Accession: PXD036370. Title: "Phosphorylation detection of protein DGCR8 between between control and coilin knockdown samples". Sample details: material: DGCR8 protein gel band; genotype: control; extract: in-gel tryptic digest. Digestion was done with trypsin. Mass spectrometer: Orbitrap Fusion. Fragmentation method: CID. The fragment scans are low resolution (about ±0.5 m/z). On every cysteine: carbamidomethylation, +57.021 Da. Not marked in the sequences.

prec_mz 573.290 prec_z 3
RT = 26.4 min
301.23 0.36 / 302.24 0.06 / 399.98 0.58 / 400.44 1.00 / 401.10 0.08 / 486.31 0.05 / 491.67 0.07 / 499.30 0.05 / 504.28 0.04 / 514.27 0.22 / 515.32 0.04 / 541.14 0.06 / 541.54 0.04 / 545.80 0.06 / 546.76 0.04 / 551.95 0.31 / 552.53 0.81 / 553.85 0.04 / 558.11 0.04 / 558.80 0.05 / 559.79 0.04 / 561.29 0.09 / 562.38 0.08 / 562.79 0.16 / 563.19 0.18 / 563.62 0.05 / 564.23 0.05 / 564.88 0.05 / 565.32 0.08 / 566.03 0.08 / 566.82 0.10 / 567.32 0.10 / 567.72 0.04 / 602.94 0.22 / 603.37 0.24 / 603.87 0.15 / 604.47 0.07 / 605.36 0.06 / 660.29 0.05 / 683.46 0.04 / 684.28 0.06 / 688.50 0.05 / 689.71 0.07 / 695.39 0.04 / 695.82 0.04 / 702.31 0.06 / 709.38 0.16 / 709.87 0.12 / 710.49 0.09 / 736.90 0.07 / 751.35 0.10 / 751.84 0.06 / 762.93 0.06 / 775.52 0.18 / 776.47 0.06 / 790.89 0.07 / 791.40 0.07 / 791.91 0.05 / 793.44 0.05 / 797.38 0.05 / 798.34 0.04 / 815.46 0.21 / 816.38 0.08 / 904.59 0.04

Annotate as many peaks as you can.
y3 = 301.23, y4 = 400.44, y7 = 775.52, y10^2 = 552.53, y11^2 = 602.94, b5 = 514.27, b7 = 702.31, b8 = 815.46, b10^2 = 545.80, b13^2 = 709.38, b7-H2O = 684.28, b8-H2O = 797.38, parent-H2O^3 = 567.32, b5 iso1 = 515.32, y7 iso1 = 776.47, b8 iso1 = 816.38

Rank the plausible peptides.
  HGM[Oxidation]GDTSIKFEVVPGK: probable

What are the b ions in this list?
b5, b7, b8, b10 and b13.

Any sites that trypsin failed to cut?
The enzyme failed to cut after K9, giving a count of 1.

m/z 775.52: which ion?
m/z 775.52 is due to y7, that is, the last 7 residues (FEVVPGK), charge 1+.